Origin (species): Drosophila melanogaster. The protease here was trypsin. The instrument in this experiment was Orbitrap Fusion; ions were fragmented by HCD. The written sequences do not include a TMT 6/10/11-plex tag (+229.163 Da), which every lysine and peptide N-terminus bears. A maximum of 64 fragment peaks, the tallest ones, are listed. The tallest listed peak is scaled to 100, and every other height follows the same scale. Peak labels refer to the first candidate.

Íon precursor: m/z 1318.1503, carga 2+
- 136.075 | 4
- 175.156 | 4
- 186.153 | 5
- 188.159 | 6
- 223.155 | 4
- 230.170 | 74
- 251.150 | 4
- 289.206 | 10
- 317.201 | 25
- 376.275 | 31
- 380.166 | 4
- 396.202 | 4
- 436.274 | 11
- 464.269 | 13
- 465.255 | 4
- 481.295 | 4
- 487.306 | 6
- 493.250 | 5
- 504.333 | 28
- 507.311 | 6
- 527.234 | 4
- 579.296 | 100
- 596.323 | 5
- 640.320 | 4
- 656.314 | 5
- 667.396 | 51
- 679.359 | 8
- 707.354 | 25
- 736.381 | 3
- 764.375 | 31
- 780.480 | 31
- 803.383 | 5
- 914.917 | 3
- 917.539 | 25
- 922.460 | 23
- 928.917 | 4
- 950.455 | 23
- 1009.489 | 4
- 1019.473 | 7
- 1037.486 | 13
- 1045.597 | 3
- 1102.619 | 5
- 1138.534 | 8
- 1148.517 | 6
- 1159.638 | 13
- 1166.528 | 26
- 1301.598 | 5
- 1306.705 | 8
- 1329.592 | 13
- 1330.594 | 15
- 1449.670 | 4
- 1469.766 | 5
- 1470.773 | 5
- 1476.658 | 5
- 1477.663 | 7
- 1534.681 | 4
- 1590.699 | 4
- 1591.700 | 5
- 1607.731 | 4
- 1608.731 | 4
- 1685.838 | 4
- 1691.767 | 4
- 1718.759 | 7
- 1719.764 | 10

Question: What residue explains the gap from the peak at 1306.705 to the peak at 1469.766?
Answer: The distance between the peaks is 163.061, which fits the residue mass of tyrosine (Y), 163.063.

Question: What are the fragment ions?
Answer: y1 +K at 376.275; y2 +Q at 504.333; y3 +Y at 667.396; y4 +L at 780.480; y5 +H at 917.539; y6 +Q at 1045.597; y7 +G at 1102.619; y8 +G at 1159.638; y9 +F at 1306.705; y10 +Y at 1469.766; y12 +SE at 1685.838; b1 +S at 317.201; b2 +F at 464.269; b3 +D at 579.296; b4 +Q at 707.354; b5 +G at 764.375; b6 +W at 950.455; b7 +S at 1037.486; b8 +E at 1166.528; b9 +Y at 1329.592; b10 +F at 1476.658; b12 +GG at 1590.699; b13 +Q at 1718.759; y2-NH3 at 487.306; b7-H2O at 1019.473; b8-H2O at 1148.517; a1 at 289.206; a2 at 436.274; a4 at 679.359; a5 at 736.381; a6 at 922.460; a7 at 1009.489; a8 at 1138.534; a9 at 1301.598; HL-CO internal at 223.155; HL internal at 251.150; GGQH internal at 380.166; imm Y at 136.075; intact tag at 230.170; b9 iso1 at 1330.594; y10 iso1 at 1470.773; b10 iso1 at 1477.663; b12 iso1 at 1591.700; b13 iso1 at 1719.764

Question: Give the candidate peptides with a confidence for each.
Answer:
1. SFDQGWSEYFGGQHLYQK (secure)

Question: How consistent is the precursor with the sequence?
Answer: Expected m/z 1318.1527; deviation -1.8 ppm.

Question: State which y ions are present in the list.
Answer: y1, y2, y3, y4, y5, y6, y7, y8, y9, y10 and y12.